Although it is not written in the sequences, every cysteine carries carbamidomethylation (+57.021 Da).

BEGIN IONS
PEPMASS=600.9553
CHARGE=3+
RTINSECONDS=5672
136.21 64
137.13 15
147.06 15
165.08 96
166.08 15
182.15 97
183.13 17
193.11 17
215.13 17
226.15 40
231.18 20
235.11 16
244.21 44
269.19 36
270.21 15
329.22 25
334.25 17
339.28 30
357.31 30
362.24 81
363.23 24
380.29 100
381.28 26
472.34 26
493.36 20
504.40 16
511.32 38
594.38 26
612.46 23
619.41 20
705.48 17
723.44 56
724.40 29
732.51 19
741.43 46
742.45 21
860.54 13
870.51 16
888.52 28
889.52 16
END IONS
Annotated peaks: y1 182.15 | y2 329.22 | b3 380.29 | b4 511.32 | b5 612.46 | b6 741.43 | b7 888.52 | b3-H2O 362.24 | b4-H2O 493.36 | b5-H2O 594.38 | b6-H2O 723.44 | b7-H2O 870.51 | a2 215.13 | imm Y 136.21 | b3-H2O 13C 363.23 | b3 13C 381.28 | b6-H2O 13C 724.40 | b6 13C 742.45 | b7 13C 889.52
Sequence: EIHMTEFLDKLDFY
Probability correct: 0.99
Calculated mass: 1799.8440 Da
Mass error: +0.0 ppm
Bond coverage: 7 of 13
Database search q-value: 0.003

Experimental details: Cleavage enzyme: trypsin. Precursors were fragmented using HCD. Expect fragment mass errors of up to 0.5 m/z.